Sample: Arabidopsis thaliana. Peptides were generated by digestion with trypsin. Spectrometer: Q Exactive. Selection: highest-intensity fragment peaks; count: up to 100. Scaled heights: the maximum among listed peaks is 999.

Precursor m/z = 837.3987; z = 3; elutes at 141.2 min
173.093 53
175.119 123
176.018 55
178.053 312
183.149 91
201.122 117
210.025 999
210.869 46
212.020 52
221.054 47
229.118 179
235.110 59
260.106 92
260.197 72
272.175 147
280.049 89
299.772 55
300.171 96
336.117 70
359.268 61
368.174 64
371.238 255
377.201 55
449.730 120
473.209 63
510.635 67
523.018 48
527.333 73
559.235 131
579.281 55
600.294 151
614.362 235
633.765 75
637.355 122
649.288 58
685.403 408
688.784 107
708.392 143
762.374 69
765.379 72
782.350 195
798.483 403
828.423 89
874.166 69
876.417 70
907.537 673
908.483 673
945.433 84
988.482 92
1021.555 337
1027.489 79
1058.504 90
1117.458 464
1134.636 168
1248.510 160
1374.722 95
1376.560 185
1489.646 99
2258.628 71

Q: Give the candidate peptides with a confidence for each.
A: MVHN(+0.98)GIEYGDMQLIAEAYDVLK
How sure: strong, 90%
Other contenders: -

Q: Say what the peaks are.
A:
y2 260.197
int. YGD 336.117
y3 359.268
b3 368.174
b8^2 473.209
b10^2 559.235
y5 637.355
b12^2 688.784
y6 708.392
b7 782.350
y9 1021.555
b10 1117.458
y10 1134.636
b11 1248.510
b12 1376.560
b13 1489.646